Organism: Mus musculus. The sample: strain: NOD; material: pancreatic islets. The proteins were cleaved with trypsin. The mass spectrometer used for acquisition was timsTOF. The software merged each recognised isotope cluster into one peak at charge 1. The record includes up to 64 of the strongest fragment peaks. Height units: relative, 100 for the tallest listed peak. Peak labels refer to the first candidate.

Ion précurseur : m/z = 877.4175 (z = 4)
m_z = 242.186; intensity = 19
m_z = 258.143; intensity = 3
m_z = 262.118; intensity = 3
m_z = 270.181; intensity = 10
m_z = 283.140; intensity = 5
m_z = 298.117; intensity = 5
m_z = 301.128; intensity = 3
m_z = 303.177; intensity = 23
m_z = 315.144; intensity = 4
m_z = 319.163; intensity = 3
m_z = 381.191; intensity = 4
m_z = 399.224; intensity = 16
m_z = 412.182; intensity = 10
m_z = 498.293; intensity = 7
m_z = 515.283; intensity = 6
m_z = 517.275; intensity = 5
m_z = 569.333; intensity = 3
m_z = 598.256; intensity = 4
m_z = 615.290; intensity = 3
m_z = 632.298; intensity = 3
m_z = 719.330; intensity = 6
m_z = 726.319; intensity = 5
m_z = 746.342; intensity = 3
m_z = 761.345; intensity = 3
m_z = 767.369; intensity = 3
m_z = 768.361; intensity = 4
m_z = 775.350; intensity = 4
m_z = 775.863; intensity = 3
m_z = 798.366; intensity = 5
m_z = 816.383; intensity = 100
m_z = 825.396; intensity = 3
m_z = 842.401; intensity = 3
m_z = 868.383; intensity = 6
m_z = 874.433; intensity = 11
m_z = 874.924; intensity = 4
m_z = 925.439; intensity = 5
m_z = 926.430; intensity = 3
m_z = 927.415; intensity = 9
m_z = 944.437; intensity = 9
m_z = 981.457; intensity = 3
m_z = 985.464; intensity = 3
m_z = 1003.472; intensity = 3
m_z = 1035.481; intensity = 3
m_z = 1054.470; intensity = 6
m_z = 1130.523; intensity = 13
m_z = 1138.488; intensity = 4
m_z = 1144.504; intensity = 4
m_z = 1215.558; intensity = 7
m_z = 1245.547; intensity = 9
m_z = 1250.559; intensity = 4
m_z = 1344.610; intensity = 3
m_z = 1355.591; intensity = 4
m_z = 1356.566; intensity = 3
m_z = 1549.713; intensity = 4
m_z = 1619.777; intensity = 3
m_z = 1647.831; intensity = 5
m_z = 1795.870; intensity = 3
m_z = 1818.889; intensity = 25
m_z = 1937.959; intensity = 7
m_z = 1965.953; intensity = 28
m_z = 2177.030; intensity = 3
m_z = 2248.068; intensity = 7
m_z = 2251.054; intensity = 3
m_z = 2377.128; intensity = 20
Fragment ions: 303.177 (y2 +QR); 517.275 (y4 +VD); 632.298 (y5 +D); 719.330 (y6 +S); 816.383 (y7 +P); 944.437 (y8 +Q); 1130.523 (y9 +W); 270.181 (b2 +(+57.02)-VL); 399.224 (b3 +E); 498.293 (b4 +V); 569.333 (b5 +A); 1619.777 (b16); 874.433 (b17++ +Q); 1818.889 (b18 +A); 1965.953 (b19 +F); 2177.030 (b21 +PN); 2248.068 (b22 +A); 2377.128 (b23 +E); 798.366 (y7-H2O); 926.430 (y8-H2O); 927.415 (y8-NH3); 242.186 (a2); 1937.959 (a19); 258.143 (internal VAS); 283.140 (internal PNA); 315.144 (internal WQ); 412.182 (internal PNAE); 726.319 (internal PNAEWQ)
Interpretation: (+57.02)-VLEVASGSGQHAAHFAQAFPNAEWQPSDVDQR, 75%
Precursor neutral mass: 3505.641 Da